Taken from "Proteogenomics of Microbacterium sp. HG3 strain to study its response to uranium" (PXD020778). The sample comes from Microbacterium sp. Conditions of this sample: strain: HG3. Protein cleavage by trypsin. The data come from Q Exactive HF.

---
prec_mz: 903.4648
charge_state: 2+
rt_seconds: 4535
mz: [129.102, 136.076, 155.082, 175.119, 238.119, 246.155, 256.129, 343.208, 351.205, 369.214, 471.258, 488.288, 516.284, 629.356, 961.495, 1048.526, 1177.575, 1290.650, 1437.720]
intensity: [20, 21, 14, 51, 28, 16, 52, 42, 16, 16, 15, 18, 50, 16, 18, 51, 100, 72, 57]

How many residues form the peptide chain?
It contains 17 residues.

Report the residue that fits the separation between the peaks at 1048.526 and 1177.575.
They sit 129.049 apart, and that matches glutamate (E) (residue mass 129.043).

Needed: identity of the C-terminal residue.
Arginine (R).

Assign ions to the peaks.
175.119 y1, 246.155 y2, 961.495 y9, 1048.526 y10, 1177.575 y11, 1290.650 y12, 1437.720 y13, 155.082 b2, 256.129 b3, 369.214 b4, 516.284 b5, 238.119 b3-H2O, 351.205 b4-H2O, 488.288 a5

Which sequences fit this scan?
PGTLFIESSTIAVDEAR [very strong, 99%]